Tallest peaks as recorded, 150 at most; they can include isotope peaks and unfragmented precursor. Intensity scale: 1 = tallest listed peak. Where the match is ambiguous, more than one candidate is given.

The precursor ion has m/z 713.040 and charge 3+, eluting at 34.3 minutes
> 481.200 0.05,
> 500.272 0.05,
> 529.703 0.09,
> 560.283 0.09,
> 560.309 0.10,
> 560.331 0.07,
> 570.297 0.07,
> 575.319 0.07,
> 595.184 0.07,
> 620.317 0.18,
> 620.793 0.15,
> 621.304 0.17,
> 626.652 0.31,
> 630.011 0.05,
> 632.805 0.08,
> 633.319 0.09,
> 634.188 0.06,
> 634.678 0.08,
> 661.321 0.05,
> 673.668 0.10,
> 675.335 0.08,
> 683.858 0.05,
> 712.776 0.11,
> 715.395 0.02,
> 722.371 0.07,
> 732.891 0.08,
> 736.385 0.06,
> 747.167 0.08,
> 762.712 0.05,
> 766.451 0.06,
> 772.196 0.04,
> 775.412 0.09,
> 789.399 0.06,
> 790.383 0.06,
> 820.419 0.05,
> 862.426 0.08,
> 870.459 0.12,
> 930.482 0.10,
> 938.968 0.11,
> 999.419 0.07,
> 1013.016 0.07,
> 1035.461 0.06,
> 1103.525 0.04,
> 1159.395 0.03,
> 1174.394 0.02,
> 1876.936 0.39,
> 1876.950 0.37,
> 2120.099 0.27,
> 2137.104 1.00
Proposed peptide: FIHTATLLHDDVVDGSQLR - strong, 90%
Modifications: none
Molecular formula: C94H149N27O30
Theoretical neutral mass: 2136.0964 Da
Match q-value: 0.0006
Observed mass: 2136.098 Da
Residues whose order the peaks leave open: F1-I2, H3-A5, T6-L8, D10-V13, G15-R19
Interpreted peaks:
560.309: y5
675.335: y6
1103.525: y10
620.793: y11++
1876.950: y17
938.968: y17++
570.297: b5
789.399: b14++
481.200: internal-LHDD

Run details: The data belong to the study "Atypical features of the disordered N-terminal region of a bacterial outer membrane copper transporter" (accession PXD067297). Taxon: Caulobacter vibrioides NA1000. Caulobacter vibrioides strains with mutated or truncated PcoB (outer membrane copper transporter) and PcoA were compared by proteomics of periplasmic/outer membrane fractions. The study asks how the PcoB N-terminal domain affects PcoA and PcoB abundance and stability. Sample conditions: strain: NA1000; medium: PYE. The peptides come from proteins digested with trypsin. Source instrument: timsTOF Pro.